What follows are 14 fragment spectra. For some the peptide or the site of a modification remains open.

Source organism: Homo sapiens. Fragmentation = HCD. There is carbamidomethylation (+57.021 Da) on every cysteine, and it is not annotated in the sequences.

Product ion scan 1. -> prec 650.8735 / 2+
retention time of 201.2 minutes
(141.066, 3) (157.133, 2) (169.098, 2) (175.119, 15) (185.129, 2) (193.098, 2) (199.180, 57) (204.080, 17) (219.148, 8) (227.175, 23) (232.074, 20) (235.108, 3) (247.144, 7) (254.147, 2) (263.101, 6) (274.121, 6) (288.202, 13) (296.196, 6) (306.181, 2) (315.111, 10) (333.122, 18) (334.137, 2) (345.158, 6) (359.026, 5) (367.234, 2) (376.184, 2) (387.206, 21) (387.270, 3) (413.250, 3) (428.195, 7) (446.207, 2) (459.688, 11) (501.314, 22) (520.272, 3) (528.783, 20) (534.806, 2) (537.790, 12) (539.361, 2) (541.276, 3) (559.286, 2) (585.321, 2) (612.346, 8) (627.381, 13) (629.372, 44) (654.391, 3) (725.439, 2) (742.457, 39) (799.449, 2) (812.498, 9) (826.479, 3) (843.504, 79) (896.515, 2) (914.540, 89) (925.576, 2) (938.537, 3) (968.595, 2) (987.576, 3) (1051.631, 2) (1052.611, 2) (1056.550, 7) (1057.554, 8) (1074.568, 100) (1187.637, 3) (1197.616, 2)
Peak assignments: y1+ +R (175.119), y2+ +L (288.202), y3+ +V (387.270), y4+ +N (501.314), y5+ +Q (629.372), y6+ +L (742.457), y7+ +T (843.504), y8+ +A (914.540), y9+ +C (1074.568), y9++ (537.790), b2+ +LL (227.175), b3+ +C (387.206), b5+ +AT (559.286), y5-NH3+ (612.346), y7-NH3+ (826.479), y7-H2O++ (413.250), y9-H2O+ (1056.550), y9-H2O++ (528.783), y10-H2O++ (585.321), b5-H2O+ (541.276), a2+ (199.180), int. CA-CO (204.080), int. CA (232.074), int. LC (274.121), int. CAT-H2O (315.111), int. CAT (333.122), int. LCA (345.158), int. LCAT (446.207), y9-H2O+ 13C (1057.554)
Peptide: LLCATLQNVLR
Certainty: firm

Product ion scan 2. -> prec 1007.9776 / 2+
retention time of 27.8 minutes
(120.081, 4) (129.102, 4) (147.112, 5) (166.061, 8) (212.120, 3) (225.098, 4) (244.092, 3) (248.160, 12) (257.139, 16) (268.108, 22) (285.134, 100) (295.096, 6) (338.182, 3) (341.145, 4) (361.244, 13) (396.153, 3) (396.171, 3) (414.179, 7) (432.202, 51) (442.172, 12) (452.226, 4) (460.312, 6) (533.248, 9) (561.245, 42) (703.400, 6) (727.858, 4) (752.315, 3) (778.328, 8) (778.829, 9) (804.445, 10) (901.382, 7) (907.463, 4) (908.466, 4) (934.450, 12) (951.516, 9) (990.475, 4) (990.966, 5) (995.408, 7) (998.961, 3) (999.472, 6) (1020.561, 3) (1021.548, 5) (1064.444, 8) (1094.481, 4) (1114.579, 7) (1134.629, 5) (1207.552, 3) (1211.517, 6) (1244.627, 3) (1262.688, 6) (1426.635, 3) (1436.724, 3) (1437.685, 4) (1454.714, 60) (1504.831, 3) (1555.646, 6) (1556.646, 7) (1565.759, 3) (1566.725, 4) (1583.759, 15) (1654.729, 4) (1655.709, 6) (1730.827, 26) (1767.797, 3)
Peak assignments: y1+ +K (147.112), y2+ +T (248.160), y3+ +L (361.244), y4+ +V (460.312), y6+ +NE (703.400), y7+ +T (804.445), y8+ +F (951.516), y9+ +Y (1114.579), y12+ +PNE (1454.714), y12++ (727.858), y13+ +E (1583.759), y14+ +F (1730.827), y15++ +H (934.450), b2+ +FH (285.134), b3+ +F (432.202), b4+ +E (561.245), b7+ +PNE (901.382), b8+ +Y (1064.444), b9+ +F (1211.517), b12+ +TNE (1555.646), b12++ (778.328), b13+ +V (1654.729), b14+ +L (1767.797), y1-H2O+ (129.102), y12-NH3+ (1437.685), y13-H2O+ (1565.759), y13-NH3+ (1566.725), a2+ (257.139), a4+ (533.248), prec-NH3++ (999.472), int. NE (244.092), int. EPN (341.145), int. HFE (414.179), immonium F (120.081), b12++ 13C (778.829), b12+ 13C (1556.646)
Peptide: FHFEPNEYFTNEVLTK
Certainty: firm

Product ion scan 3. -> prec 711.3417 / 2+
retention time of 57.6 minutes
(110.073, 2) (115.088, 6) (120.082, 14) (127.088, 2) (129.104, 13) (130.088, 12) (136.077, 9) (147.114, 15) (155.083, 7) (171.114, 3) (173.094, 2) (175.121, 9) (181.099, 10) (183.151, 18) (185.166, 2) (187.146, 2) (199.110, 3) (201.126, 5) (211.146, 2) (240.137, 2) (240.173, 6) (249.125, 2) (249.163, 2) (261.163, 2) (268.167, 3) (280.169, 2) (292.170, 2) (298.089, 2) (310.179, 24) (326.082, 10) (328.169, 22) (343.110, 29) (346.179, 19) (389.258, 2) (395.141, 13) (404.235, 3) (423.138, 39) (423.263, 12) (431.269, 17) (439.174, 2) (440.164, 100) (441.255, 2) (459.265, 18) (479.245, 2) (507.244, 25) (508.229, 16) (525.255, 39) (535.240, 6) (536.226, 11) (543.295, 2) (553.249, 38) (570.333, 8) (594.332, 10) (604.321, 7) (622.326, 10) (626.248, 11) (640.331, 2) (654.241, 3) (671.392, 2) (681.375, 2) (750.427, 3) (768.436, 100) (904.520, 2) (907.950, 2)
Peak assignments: y1+ +K (147.114), y2+ +Y (310.179), y1-H2O+ (129.104), y1-NH3+ (130.088), immonium H (110.073), immonium Y (136.077)
Peptide: (+43.01)-MRHGEDVIMYK
Certainty: tentative

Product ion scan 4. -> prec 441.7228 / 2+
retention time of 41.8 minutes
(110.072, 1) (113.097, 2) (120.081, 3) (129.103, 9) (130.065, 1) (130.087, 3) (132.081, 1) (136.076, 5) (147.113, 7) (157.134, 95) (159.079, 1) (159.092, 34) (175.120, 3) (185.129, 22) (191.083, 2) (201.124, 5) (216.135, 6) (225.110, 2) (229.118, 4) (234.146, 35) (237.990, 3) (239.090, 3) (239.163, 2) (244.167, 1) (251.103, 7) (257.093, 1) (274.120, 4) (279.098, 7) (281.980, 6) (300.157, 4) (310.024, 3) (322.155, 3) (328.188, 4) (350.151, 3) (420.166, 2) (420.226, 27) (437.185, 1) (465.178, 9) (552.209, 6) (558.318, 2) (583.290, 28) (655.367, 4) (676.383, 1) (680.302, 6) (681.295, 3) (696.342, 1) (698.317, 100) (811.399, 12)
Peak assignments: y1+ +K (147.113), y2+ +S (234.146), y3+ +W (420.226), y4+ +Y (583.290), y5+ +D (698.317), y6+ +L (811.399), b2+ +AL (185.129), b3+ +D (300.157), y1-H2O+ (129.103), y1-NH3+ (130.087), y2-H2O+ (216.135), y5-H2O+ (680.302), y5-NH3+ (681.295), a2+ (157.134), int. LD-CO (201.124), int. LD (229.118), int. DY-CO (251.103), int. WS (274.120), int. DY (279.098), int. YW-CO (322.155), int. YW (350.151), int. YWS (437.185), int. DYW (465.178), int. DYWS (552.209), immonium Y (136.076), immonium W (159.092)
Peptide: ALDYWSK
Certainty: firm

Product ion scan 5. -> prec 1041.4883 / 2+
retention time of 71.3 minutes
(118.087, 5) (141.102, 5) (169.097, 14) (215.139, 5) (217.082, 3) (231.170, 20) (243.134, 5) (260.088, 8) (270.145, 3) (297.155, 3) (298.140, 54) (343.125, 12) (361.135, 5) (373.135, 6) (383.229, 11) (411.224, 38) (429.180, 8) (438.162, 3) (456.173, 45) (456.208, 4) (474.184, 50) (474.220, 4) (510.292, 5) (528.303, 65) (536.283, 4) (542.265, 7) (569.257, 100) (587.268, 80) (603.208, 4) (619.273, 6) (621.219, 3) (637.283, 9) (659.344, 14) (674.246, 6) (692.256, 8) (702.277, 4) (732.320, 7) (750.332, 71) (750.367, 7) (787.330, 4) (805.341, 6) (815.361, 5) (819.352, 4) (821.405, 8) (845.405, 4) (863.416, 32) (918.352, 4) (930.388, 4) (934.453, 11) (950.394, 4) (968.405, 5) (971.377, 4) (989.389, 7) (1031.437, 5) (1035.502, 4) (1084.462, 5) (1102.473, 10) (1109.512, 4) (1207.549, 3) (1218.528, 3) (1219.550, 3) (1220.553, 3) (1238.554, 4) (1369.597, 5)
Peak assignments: y1+ +V (118.087), y2+ +I (231.170), y5+ +PAE (528.303), y6+ +M (659.344), y12+ (1219.550), b4+ (373.135), b5+ +T (474.184), b6+ +L (587.268), b7+ +Y (750.332), b8+ +I (863.416), b9+ +A (934.453), b10+ +T (1035.502), b12+ +DG (1207.549), y5-H2O+ (510.292), b5-H2O+ (456.173), b6-H2O+ (569.257), b7-H2O+ (732.320), b8-H2O+ (845.405), int. PA-CO (141.102), int. PA (169.097), int. TL (215.139), int. DT (217.082), int. EI (243.134), int. SGD (260.088), int. PAE (298.140), int. SGDT (361.135), int. PAEI (411.224), int. EMPA (429.180), y12+ 13C (1220.553)
Peptide: (+42.01)-ASGDTLYIATDGSEMPAEIV
Certainty: firm

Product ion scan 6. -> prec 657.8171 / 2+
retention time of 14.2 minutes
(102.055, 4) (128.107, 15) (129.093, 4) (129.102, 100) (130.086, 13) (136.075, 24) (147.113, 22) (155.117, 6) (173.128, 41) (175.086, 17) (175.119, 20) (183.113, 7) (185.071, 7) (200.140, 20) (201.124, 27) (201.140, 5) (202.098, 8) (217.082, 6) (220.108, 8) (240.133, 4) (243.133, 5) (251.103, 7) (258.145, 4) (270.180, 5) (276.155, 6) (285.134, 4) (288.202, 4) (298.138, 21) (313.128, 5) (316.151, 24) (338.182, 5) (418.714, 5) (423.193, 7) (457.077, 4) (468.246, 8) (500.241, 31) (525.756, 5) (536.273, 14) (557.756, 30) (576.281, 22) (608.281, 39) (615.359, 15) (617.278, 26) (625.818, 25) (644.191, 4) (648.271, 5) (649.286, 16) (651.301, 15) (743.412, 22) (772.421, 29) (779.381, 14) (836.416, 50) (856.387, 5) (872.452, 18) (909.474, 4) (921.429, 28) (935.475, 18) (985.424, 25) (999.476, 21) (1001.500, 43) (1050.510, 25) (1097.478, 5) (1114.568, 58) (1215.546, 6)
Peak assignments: y1+ +K (147.113), y2+ +E (276.155), y3+ +M(+15.99) (423.193), y4+ +L (536.273), y5+ +D (651.301), y7+ +GK (836.416), y7++ (418.714), y8+ +Y (999.476), y8++ (500.241), y9++ +D (557.756), y10+ +T (1215.546), y10++ (608.281), b2+ +VT (201.124), b3+ +D (316.151), y1-H2O+ (129.102), y1-NH3+ (130.086), y2-H2O+ (258.145), y7-CH4SO+ (772.421), y8-CH4SO++ (468.246), y9-CH4SO+ (1050.510), y9-NH3+ (1097.478), y9-CH4SO++ (525.756), y10-CH4SO++ (576.281), b2-H2O+ (183.113), b3-H2O+ (298.138), a2+ (173.128), prec-CH4SO++ (625.818), immonium E (102.055), immonium Y (136.075)
Peptide: VTDYGKDLM(+15.99)EK
Certainty: firm

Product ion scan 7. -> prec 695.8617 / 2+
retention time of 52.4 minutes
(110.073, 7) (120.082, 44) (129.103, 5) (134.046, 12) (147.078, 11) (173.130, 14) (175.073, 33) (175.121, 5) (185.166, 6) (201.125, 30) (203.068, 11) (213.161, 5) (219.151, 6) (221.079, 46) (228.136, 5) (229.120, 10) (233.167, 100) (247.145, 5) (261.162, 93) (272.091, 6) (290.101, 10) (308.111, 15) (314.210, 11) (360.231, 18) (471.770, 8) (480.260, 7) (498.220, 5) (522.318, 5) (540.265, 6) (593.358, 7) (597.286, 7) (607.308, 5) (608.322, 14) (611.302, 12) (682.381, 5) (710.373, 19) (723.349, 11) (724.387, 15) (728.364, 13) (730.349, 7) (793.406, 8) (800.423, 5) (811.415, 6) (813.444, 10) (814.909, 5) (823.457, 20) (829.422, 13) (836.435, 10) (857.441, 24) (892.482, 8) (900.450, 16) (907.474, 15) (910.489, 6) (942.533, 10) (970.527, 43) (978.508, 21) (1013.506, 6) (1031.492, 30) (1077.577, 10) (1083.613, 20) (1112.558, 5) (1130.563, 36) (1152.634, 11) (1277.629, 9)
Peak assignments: y1+ +D (134.046), y2+ +S (221.079), y3+ +S (308.111), y7+ (728.364), y9+ +AT (900.450), y10+ +M (1031.492), y11+ +V (1130.563), y12+ +F (1277.629), b2+ +IF (261.162), b3+ +V (360.231), b7+ (800.423), b8+ +G (857.441), b9+ +L (970.527), b10+ +L (1083.613), y2-H2O+ (203.068), y3-H2O+ (290.101), y11-H2O+ (1112.558), b11-H2O+ (1152.634), a2+ (233.167), a9+ (942.533), int. SS-CO (147.078), int. LS-CO (173.130), int. SS (175.073), int. LS (201.125), int. FV-CO (219.151), int. FV (247.145), int. LLS (314.210), immonium H (110.073), immonium F (120.082)
Peptide: IFVMATHGLLSSD
Certainty: firm

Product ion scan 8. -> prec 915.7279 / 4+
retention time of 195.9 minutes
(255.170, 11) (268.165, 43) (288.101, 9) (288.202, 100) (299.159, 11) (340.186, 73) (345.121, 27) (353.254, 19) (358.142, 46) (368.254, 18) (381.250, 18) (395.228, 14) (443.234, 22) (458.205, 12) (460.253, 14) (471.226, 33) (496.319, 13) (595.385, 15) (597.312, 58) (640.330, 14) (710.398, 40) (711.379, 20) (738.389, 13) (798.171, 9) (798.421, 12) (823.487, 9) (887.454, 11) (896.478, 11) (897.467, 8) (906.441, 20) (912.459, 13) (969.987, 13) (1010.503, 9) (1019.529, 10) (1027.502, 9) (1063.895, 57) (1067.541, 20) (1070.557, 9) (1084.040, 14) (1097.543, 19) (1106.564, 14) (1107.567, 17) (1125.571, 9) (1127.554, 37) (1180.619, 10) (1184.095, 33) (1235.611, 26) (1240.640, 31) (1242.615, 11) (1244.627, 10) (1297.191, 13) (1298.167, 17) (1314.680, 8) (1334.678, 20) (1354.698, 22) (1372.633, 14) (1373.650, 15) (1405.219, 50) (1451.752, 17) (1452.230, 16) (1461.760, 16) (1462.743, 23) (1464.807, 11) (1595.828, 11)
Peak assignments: y2+ +LR (288.202), y4+ +GD (460.253), y5+ +H (597.312), y5++ (299.159), y6+ +L (710.398), y7+ +W (896.478), y8+ +N (1010.503), y9+ +S (1097.543), y10+ +F (1244.627), y14++ (912.459), y15++ +D (969.987), y16++ +D (1027.502), y17++ +L (1084.040), y18++ +S (1127.554), y19++ +L (1184.095), y20++ +L (1240.640), y21++ +I (1297.191), y22++ +D (1354.698), y23++ +T (1405.219), y24++ +I (1461.760), y27+++ +PGL (1063.895), y28+++ +M (1107.567), y30++++ +PE (887.454), b3+ +LPE (340.186), b4+ +M (471.226), b7+ +PGL (738.389), b10+ +ITD (1067.541), b11+ +I (1180.619), b19++ (1070.557), y4-NH3+ (443.234), int. PGL (268.165), int. PEM (358.142), int. PGLI (381.250)
Peptide: LPEMPGLITDILLSLDDRFLYFSNWLHGDLR
Certainty: firm

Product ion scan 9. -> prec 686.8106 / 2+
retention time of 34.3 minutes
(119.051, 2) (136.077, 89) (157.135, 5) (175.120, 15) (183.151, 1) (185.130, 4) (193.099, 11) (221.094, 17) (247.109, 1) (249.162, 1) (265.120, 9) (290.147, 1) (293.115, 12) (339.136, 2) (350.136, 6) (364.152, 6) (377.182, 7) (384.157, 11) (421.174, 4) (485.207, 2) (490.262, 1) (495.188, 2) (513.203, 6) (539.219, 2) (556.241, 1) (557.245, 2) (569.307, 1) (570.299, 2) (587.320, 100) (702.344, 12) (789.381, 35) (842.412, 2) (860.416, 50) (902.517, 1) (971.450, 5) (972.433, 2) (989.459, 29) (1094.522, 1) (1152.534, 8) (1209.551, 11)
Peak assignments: y1+ +R (175.120), y2+ +D (290.147), y3+ +S (377.182), y4+ +I (490.262), y5+ +P (587.320), y6+ +D (702.344), y7+ +S (789.381), y8+ +A (860.416), y9+ +E (989.459), y10+ +Y (1152.534), y11+ +G (1209.551), b2+ +YG (221.094), b3+ +Y (384.157), b4+ +E (513.203), y5-H2O+ (569.307), y5-NH3+ (570.299), y8-H2O+ (842.412), y9-H2O+ (971.450), y9-NH3+ (972.433), b4-H2O+ (495.188), a2+ (193.099), a4+ (485.207), int. YE-CO (265.120), int. YE (293.115), int. GYE (350.136), int. YEA (364.152), int. GYEA (421.174), immonium Y (136.077)
Peptide: YGYEASDPISDR
Certainty: firm

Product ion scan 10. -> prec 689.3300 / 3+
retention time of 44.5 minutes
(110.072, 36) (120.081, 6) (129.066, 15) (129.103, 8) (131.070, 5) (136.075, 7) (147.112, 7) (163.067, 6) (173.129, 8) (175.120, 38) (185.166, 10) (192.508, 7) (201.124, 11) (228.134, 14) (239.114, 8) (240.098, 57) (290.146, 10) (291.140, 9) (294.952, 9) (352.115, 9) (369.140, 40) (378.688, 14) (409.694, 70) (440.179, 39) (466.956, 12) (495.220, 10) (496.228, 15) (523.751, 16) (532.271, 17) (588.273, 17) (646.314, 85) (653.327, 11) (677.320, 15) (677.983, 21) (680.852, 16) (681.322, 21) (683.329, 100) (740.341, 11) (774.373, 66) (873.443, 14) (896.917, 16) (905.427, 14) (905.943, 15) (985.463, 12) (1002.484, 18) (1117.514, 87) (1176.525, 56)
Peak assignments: y1+ +R (175.120), y2+ +D (290.146), y4+ +EI (532.271), y5+ +N (646.314), y6+ +Q (774.373), y7+ +V (873.443), y8+ +E (1002.484), y9+ +D (1117.514), y15++ (905.427), y6-H2O++ (378.688), y8-NH3+ (985.463), y12-NH3++ (740.341), y15-NH3++ (896.917), b2-H2O+ (239.114), b2-NH3+ (240.098), b3-NH3+ (369.140), b4-NH3+ (440.179), b6-H2O+ (681.322), b7-H2O++ (409.694), b9-H2O++ (523.751), b10-NH3+ (1176.525), b10-H2O++ (588.273), prec-H2O+++ (683.329), int. VQ (228.134), int. EHID (495.220), immonium H (110.072)
Peptide: QQEAIEHIDEVQNEIDR
Certainty: firm

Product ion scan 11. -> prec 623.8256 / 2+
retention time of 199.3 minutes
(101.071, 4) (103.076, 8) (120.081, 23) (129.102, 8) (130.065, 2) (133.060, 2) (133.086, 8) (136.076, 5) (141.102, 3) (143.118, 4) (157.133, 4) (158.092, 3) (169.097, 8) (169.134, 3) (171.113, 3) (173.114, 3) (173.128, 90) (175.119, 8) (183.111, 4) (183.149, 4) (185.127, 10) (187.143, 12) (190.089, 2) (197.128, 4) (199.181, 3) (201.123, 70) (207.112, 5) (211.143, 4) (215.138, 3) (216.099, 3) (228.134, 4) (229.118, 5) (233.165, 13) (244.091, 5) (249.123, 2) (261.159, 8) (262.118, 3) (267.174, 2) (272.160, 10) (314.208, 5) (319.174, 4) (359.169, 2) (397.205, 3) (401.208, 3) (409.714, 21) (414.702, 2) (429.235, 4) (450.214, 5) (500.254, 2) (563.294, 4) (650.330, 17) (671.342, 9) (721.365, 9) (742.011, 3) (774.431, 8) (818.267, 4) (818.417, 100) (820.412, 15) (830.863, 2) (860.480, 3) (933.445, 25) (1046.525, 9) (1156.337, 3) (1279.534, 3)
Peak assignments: y1+ +R (175.119), y3+ +SG (319.174), y4+ +M (450.214), y5+ +I (563.294), y6+ +S (650.330), y7+ +A (721.365), y8+ +P (818.417), y8++ (409.714), y9+ +D (933.445), y10+ +L (1046.525), b2+ +SL (201.123), b3+ +L (314.208), b4+ +D (429.235), y1-NH3+ (158.092), b2-H2O+ (183.111), a2+ (173.128), int. PA-CO (141.102), int. PA (169.097), int. LD (229.118), int. ASI (272.160), int. LDPA (397.205), int. PASIM (500.254)
Peptide: SLLDPASIMSGR
Certainty: firm

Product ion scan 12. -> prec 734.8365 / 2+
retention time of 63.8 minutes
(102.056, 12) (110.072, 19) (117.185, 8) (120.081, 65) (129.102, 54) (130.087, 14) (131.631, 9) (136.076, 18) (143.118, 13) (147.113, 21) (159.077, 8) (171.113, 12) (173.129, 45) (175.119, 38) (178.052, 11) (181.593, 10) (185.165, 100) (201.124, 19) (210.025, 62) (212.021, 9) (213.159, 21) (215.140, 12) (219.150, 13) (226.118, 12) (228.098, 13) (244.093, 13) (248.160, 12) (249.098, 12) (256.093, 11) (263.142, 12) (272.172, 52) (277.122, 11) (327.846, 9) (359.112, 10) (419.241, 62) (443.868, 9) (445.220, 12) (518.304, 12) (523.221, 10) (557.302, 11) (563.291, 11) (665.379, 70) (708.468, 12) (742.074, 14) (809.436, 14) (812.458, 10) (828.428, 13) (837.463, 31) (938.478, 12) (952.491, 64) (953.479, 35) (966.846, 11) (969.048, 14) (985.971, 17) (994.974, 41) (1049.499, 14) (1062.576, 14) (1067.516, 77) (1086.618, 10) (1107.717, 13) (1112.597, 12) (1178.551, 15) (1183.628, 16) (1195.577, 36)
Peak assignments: y1+ +R (175.119), y2+ +P (272.172), y3+ +F (419.241), y4+ +V (518.304), y5+ +F (665.379), y7+ +TA (837.463), y8+ +D (952.491), y9+ +N(+0.98) (1067.516), y10+ +Q (1195.577), y9-H2O+ (1049.499), y10-NH3+ (1178.551), b3-H2O+ (256.093), immonium F (120.081)
Peptide: DGTQN(+0.98)DTAFVFPR
Certainty: firm

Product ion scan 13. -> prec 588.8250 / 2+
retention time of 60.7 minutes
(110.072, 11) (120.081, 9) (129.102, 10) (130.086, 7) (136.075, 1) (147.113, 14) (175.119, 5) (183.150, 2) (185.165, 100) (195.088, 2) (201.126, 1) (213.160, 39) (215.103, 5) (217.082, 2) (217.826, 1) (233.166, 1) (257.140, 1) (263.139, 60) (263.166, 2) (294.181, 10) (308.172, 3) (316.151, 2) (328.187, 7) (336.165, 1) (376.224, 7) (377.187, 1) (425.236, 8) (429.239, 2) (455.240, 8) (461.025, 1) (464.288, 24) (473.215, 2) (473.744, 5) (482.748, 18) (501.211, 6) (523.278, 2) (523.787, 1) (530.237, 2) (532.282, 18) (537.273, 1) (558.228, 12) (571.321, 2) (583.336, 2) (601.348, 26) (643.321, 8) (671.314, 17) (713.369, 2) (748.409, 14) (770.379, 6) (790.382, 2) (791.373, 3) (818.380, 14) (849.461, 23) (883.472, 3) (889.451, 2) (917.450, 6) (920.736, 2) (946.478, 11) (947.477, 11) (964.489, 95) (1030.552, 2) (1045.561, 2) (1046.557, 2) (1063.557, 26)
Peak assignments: y1+ +K (147.113), y2+ +F (294.181), y4+ +GL (464.288), y5+ +H (601.348), y6+ +F (748.409), y7+ +T (849.461), y7++ (425.236), y8+ +D (964.489), y8++ (482.748), y9+ +V (1063.557), y9++ (532.282), b2+ +IV (213.160), b3+ +D (328.187), b4+ +T (429.239), b6+ +FH (713.369), b7+ +G (770.379), b8+ +L (883.472), y1-H2O+ (129.102), y1-NH3+ (130.086), y8-H2O+ (946.478), y8-H2O++ (473.744), y9-H2O++ (523.278), a2+ (185.165), int. HG (195.088), int. VD (215.103), int. DT (217.082), int. HGL (308.172), int. VDT (316.151), int. FHGL (455.240), int. DTFH (501.211), immonium H (110.072), immonium F (120.081), y8-H2O+ 13C (947.477)
Peptide: IVDTFHGLFK
Certainty: firm

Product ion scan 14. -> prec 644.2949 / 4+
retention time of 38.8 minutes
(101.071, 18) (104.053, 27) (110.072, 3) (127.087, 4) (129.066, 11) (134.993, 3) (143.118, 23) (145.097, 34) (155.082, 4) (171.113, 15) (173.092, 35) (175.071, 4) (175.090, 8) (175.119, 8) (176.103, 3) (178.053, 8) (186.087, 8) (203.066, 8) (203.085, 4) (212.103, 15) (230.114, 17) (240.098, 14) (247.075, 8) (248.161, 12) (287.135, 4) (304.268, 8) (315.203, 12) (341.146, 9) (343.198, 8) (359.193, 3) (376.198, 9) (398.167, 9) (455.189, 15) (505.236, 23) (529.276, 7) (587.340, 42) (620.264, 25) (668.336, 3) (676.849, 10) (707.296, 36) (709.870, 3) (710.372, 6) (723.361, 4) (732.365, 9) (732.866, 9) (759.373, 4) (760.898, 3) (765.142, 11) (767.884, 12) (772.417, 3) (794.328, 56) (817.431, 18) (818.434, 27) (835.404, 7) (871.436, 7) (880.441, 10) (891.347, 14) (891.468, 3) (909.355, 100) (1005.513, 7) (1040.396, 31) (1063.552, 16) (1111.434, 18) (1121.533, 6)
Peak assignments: y1+ +R (175.119), y4+ +NSE (505.236), y5+ +D (620.264), y6+ +S (707.296), y7+ +S (794.328), y8+ +D (909.355), y9+ +M (1040.396), y10+ +A (1111.434), b2+ +TA (173.092), b3+ +G (230.114), b4+ +I (343.198), b11+ (1063.552), b14++ +NTG (668.336), b15++ +Q (732.365), b16++ +A (767.884), y2-NH3+ (287.135), y8-H2O+ (891.347), b2-H2O+ (155.082), b3-H2O+ (212.103), b15-H2O++ (723.361), b16-NH3++ (759.373), a2+ (145.097), a4+ (315.203), int. AG (129.066), int. GI-CO (143.118), int. GI (171.113), int. SS (175.071), int. AM-CO (175.090), int. NA (186.087), int. DS (203.066), int. AM (203.085), int. MD (247.075), immonium Q (101.071), immonium M (104.053), immonium H (110.072), b15++ 13C (732.866)
Peptide: TAGINADGHLINTGQAMDSSDNSER
Certainty: firm